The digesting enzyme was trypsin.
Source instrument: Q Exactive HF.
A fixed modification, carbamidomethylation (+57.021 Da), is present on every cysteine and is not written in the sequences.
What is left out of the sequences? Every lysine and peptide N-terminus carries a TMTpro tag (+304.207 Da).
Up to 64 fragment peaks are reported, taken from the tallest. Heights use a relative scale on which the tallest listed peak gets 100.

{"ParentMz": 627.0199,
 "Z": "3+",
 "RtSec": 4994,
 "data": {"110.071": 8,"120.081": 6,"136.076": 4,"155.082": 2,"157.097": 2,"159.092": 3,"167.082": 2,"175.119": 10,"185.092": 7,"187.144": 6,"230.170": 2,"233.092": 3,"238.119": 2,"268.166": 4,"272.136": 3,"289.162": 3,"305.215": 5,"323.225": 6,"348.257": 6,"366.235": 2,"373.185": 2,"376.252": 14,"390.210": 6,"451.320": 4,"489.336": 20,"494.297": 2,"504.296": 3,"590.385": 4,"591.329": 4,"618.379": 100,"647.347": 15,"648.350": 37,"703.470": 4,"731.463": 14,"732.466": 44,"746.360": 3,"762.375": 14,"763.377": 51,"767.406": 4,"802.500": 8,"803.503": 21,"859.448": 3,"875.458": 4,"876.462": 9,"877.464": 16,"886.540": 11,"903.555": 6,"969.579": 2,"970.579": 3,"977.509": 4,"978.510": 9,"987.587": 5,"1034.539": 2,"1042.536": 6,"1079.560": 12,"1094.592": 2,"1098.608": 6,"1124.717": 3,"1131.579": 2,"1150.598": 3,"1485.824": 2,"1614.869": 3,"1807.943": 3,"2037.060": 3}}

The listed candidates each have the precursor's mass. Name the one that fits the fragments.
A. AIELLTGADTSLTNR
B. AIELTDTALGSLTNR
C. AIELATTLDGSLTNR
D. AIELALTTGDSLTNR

C. The number of matched b and y ions is 7 for A, 8 for B, 12 for C and 9 for D.

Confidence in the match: near certain, 99%
Ions assigned: y1 +R = 175.119, y2 +N = 289.162, y3 +T = 390.210, y6 +GSL = 647.347, y7 +D = 762.375, y8 +L = 875.458, b1 +A = 376.252, b2 +I = 489.336, b3 +E = 618.379, b4 +L = 731.463, b5 +A = 802.500, b6 +T = 903.555, y2-NH3 = 272.136, y3-NH3 = 373.185, a1 = 348.257, a3 = 590.385, a4 = 703.470, tag ion = 305.215